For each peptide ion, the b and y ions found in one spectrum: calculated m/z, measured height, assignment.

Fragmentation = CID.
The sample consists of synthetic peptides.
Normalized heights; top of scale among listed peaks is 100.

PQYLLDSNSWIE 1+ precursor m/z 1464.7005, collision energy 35
502.27, 11 <b4>
615.35, 21 <b5>
730.38, 83 <b6>
735.33, 1 <y6>
817.41, 15 <b7>
850.36, 2 <y7>
931.45, 28 <b8>
963.44, 6 <y8>
1018.48, 27 <b9>
1076.53, 8 <y9>
1204.56, 54 <b10>
1239.59, 10 <y10>
1317.65, 100 <b11>
1367.65, 1 <y11>

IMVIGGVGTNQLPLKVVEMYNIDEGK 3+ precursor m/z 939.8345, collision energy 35
333.18, 1 <y3>
344.20, 7 <b3>
448.20, 2 <y4>
457.28, 3 <b4>
514.31, 2 <b5>
571.33, 3 <b6>
670.40, 8 <b7>
675.33, 6 <y6>
712.86, 3 <y12++>
727.42, 2 <b8>
761.44, 1 <b15++>
769.40, 3 <y13++>
810.98, 6 <b16++>
817.93, 28 <y14++>
828.46, 1 <b9>
838.39, 8 <y7>
860.51, 6 <b17++>
874.47, 7 <y15++>
925.03, 3 <b18++>
969.43, 6 <y8>
990.55, 3 <b19++>
995.52, 8 <y17++>
1046.04, 16 <y18++>
1070.57, 4 <b11>
1072.09, 3 <b20++>
1074.55, 69 <y19++>
1098.48, 15 <y9>
1124.09, 15 <y20++>
1129.11, 2 <b21++>
1152.60, 41 <y21++>
1181.11, 100 <y22++>
1183.65, 11 <b12>
1185.65, 15 <b22++>
1197.55, 7 <y10>
1237.65, 55 <y23++>
1243.16, 3 <b23++>
1287.19, 32 <y24++>
1296.61, 5 <y11>
1307.68, 2 <b24++>
1352.71, 3 <y25++>
1393.79, 2 <b14>

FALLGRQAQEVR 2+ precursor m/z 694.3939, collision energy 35
219.11, 7 <b2>
274.19, 53 <y2>
332.20, 11 <b3>
403.23, 3 <y3>
443.75, 1 <y7++>
445.28, 2 <b4>
472.26, 3 <y8++>
528.80, 4 <y9++>
531.29, 5 <y4>
557.80, 3 <b10++>
585.34, 5 <y10++>
602.33, 10 <y5>
620.86, 2 <y11++>
658.40, 11 <b6>
730.38, 15 <y6>
786.46, 4 <b7>
857.50, 6 <b8>
943.51, 2 <y8>
985.56, 12 <b9>
1114.60, 100 <b10>
1213.67, 21 <b11>

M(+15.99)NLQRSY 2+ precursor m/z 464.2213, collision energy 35
182.08, 18 <y1>
262.09, 29 <b2>
269.11, 23 <y2>
330.17, 9 <b5++>
333.68, 7 <y5++>
373.68, 49 <b6++>
375.17, 67 <b3>
390.70, 14 <y6++>
425.21, 74 <y3>
503.23, 25 <b4>
553.27, 100 <y4>
659.33, 43 <b5>
666.36, 54 <y5>
746.36, 23 <b6>
780.40, 5 <y6>